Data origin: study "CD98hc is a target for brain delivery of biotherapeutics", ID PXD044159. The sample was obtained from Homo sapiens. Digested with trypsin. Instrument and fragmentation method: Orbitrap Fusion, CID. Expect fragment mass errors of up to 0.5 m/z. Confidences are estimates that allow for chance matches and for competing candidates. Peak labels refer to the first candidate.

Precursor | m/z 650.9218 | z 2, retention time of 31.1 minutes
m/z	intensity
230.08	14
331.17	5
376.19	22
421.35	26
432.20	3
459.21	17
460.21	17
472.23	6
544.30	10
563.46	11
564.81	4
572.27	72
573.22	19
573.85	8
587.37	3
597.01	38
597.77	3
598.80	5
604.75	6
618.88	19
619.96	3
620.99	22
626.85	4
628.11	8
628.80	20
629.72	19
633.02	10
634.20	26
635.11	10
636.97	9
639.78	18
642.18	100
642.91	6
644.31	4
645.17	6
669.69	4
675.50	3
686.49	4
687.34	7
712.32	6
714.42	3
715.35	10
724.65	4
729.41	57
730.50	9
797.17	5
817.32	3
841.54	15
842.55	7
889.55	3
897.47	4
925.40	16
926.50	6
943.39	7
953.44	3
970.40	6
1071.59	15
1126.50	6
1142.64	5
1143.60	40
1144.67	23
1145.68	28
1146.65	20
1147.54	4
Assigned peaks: y1 at 376.19, y3 at 572.27, y5 at 841.54, y5++ at 421.35, b1 at 331.17, b2 at 460.21, b4 at 729.41, b6 at 925.40, y6-NH3 at 953.44, b4-NH3 at 712.32, a2 at 432.20, a6 at 897.47, parent-H2O++ at 642.18, b4 13C at 730.50, y5 13C at 842.55, b6 13C at 926.50
Likeliest peptide: [TMT6plex]-TELRPVK[TMT6plex], 90%
Modifications: a TMT 6/10/11-plex tag on the N-terminus and a TMT 6/10/11-plex tag on K7; Elemental formula: C53[13C]8H107N13[15N]2O15; Calculated monoisotopic mass: 1299.8280 Da; Precursor error: +0.8 ppm; Share of listed intensity explained: 41%; Protein match: Inositol 1,4,5-trisphosphate-gated calcium channel ITPR3 (ITPR3, Q14573); Location: 668-674; Observed mass: 1299.829 Da; Residues the ladder does not order: L3-R4, P5-V6